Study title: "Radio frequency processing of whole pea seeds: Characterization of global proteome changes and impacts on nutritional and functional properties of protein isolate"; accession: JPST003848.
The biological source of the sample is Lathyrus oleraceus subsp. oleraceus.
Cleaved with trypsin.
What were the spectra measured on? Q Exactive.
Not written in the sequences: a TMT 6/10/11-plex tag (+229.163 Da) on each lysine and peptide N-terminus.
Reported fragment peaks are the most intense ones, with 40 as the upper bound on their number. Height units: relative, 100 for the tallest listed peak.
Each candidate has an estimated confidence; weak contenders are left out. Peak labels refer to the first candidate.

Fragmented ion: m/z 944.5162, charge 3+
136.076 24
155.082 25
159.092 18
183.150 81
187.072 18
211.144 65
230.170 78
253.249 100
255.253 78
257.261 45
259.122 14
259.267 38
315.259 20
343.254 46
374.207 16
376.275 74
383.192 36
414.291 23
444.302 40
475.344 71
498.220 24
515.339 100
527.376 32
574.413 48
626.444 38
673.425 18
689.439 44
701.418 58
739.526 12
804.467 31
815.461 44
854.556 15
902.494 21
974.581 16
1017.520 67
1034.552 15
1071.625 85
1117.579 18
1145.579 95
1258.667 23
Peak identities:
  376.275 y1
  475.344 y2
  574.413 y3
  689.439 y4
  804.467 y5
  974.581 y7
  1071.625 y8
  343.254 b1
  444.302 b2
  515.339 b3
  701.418 b4
  815.461 b5
  902.494 b6
  1017.520 b7
  1145.579 b8
  1258.667 b9
  315.259 a1
  673.425 a4
  1117.579 a8
  155.082 internal-PG
  183.150 internal-LP-CO
  211.144 internal-LP
  374.207 internal-PIY
  383.192 internal-PGLD
  498.220 internal-PGLDD
  136.076 imm Y
  159.092 imm W
  230.170 tag ion
Leading candidate: ITAWNSDQLPIYEPGLDDVVK [0.99]
Mods: only the fixed ones
Elemental formula: C124[13C]8H205N27[15N]2O39
Mass error: +3.9 ppm
Bond coverage: 16 of 20
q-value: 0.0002
Observed mass: 2830.527 Da